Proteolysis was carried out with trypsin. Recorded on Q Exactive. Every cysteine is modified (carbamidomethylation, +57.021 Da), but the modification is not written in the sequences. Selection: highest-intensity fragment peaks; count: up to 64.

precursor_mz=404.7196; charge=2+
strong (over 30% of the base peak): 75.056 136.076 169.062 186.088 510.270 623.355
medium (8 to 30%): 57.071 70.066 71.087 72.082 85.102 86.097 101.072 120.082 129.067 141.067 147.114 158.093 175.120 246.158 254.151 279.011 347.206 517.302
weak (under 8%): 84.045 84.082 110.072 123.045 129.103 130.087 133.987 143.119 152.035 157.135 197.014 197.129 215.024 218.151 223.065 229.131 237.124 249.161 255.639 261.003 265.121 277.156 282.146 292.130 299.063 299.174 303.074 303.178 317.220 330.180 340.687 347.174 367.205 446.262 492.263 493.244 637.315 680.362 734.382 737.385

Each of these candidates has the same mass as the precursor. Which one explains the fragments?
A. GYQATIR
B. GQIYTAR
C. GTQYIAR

GQIYTAR, option B. Ion matches (b and y): 1 for A, 8 for B and 2 for C.

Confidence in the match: 95%
Assigned peaks: imm. Q-NH3 84.045; imm. L/I 86.097; imm. Q 101.072; imm. Y 136.076; a2 158.093; b2-NH3 169.062; y1 175.120; b2 186.088; y2-NH3 229.131; int YT-CO 237.124; y2 246.158; int IY-CO 249.161; y4(2+) 255.639; int YT 265.121; int IY 277.156; b3-NH3 282.146; b3 299.174; y5-H2O(2+) 303.178; y3-NH3 330.180; y3 347.206; y6-H2O(2+) 367.205; y4-H2O 492.263; y4-NH3 493.244; y4 510.270; y5 623.355; y6-NH3 734.382
Probable co-eluting peptide: AGYAEVAK (2+, m/z 404.72): b2 129.067; y1 147.114; y2 218.151; b3 292.130; y3 317.220; y4 446.262; y5 517.302; y6 680.362; y7 737.385